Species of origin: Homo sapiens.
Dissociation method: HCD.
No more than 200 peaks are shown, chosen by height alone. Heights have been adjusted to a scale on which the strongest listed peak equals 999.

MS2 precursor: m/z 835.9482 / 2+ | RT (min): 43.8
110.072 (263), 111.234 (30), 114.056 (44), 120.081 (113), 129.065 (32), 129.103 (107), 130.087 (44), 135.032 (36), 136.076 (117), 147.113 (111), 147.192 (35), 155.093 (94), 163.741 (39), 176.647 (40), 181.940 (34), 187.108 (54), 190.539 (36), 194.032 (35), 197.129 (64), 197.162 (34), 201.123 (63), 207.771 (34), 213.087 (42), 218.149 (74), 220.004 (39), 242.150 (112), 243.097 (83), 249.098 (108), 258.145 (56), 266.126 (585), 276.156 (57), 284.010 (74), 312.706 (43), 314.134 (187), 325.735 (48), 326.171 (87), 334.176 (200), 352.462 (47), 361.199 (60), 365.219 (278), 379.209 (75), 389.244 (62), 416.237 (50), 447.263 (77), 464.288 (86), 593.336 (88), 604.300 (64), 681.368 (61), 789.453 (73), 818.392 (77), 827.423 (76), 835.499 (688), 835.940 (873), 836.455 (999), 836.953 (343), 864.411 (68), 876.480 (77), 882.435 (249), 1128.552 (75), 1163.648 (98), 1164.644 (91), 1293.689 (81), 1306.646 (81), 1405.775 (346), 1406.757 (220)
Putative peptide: HQLESSLSPVEVFAK
Match probability: 0.99
Modified residues: none; Molecular formula: C75H119N19O24; Calculated mass: 1669.8675 Da; Mass error: +8.6 ppm; Backbone bonds with an ion: 10 of 14; Taxon: Homo sapiens; Precursor neutral mass: 1669.882 Da
Ions assigned: 147.11 y(1), 218.15 y(2), 365.22 y(3), 464.29 y(4), 593.34 y(5), 789.45 y(7), 876.48 y(8), 1163.65 y(11), 1405.78 y(13), 266.13 b(2), 379.21 b(3), 882.44 b(8), 604.30 b(11)^2+, 1306.65 b(12), 129.10 y(1)-H2O, 130.09 y(1)-NH3, 201.12 y(2)-NH3, 447.26 y(4)-NH3, 249.10 b(2)-NH3, 361.20 b(3)-H2O, 864.41 b(8)-H2O, 827.42 parent-NH3^2+, 835.94 parent^2+, 197.13 PV internal, 242.15 QL internal, 326.17 PVE internal, 110.07 immonium H, 120.08 immonium F, 1164.64 y(11) isotope